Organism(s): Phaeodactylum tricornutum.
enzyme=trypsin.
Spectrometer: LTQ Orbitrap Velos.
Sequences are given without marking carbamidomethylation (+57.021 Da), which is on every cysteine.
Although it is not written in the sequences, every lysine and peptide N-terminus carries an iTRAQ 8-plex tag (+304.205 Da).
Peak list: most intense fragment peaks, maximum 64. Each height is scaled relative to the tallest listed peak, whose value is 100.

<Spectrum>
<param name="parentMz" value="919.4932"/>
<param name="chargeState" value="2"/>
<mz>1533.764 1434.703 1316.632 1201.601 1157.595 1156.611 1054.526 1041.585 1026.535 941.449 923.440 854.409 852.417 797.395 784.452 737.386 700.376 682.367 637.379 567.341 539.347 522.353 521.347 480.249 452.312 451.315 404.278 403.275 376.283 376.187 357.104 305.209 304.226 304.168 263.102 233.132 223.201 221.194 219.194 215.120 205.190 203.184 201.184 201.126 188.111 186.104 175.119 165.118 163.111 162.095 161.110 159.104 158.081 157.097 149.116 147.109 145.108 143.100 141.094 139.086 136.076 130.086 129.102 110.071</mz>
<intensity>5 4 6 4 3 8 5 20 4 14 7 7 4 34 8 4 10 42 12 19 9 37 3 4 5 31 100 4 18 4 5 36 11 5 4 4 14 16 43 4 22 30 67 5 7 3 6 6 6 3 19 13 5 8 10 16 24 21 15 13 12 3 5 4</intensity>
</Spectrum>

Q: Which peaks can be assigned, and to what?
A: 136.076 (Imm-Y), 263.102 (FD internal), 305.209 (intact tag), 376.187 (LFD internal), 376.283 (a1), 404.278 (b1), 451.315 (y1), 522.353 (y2), 539.347 (a2), 567.341 (b2), 637.379 (y3), 682.367 (b3), 784.452 (y4), 797.395 (b4), 854.409 (b5), 923.440 (b6-H2O), 941.449 (b6), 1026.535 (a7), 1041.585 (y7), 1054.526 (b7), 1156.611 (y8), 1201.601 (b8), 1316.632 (b9), 1434.703 (y10)

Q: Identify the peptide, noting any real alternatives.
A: VYDN[Deamidated]GSLFDAK [high]

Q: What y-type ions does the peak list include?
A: y1, y2, y3, y4, y7, y8 and y10.